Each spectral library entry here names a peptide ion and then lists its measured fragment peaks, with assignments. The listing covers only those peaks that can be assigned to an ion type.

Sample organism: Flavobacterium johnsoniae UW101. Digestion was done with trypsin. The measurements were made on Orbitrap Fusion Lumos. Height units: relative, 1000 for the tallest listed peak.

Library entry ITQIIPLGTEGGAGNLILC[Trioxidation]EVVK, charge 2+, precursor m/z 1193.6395
183.148, 38 [int(IP-CO)]
197.127, 138 [b2-H2O]
199.180, 79 [int(II-CO)]
211.142, 61 [int(IP)]
214.154, 125 [int(QI-CO)]
215.138, 67 [b2]
227.174, 109 [int(II)]
230.112, 244 [int(TQ)]
242.149, 134 [int(QI)]
246.180, 371 [y2]
325.186, 879 [b3-H2O]
343.196, 1000 [b3]
345.248, 458 [y3]
355.232, 64 [int(QII)]
369.213, 35 [int(PLGT)]
380.110, 64 [int(C[Trioxidation]EV)]
394.126, 54 [int(LC[Trioxidation]E)]
428.285, 154 [a4]
438.267, 74 [b4-H2O]
456.280, 698 [b4]
474.290, 250 [y4]
479.180, 73 [int(C[Trioxidation]EVV)]
493.196, 74 [int(LC[Trioxidation]EV)]
498.252, 66 [int(PLGTE)]
541.371, 52 [a5]
551.354, 48 [b5-H2O]
569.362, 79 [b5]
625.284, 217 [y5]
738.369, 141 [y6]
851.449, 43 [y7]
Confidence: 90%

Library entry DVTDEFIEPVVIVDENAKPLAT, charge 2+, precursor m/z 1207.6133
187.107, 555 [a2]
215.101, 709 [b2]
282.180, 233 [int(PLA)]
296.195, 1000 [int(PVV)]
298.140, 208 [b3-H2O]
316.149, 258 [b3]
328.113, 227 [int(TDE-H2O)]
346.123, 599 [int(TDE)]
359.118, 338 [int(DEN)]
374.134, 200 [int(DEF-H2O)]
392.143, 526 [int(DEF)]
401.238, 382 [y4]
409.279, 713 [int(PVVI)]
413.164, 324 [b4-H2O]
425.237, 181 [int(EPVV)]
430.155, 315 [int(DENA)]
431.175, 235 [b4]
493.191, 481 [int(TDEF)]
508.346, 374 [int(PVVIV)]
529.332, 385 [y5]
542.207, 274 [b5-H2O]
560.217, 667 [b5]
623.372, 266 [int(PVVIVD)]
679.292, 333 [a6]
689.272, 338 [b6-H2O]
707.285, 443 [b6]
714.412, 193 [y7]
820.369, 179 [b7]
843.455, 189 [y8]
940.471, 188 [y9-H2O]
1057.547, 182 [y10]
1465.815, 282 [y14]
1466.823, 462 [y14 M+1]
Confidence: 99%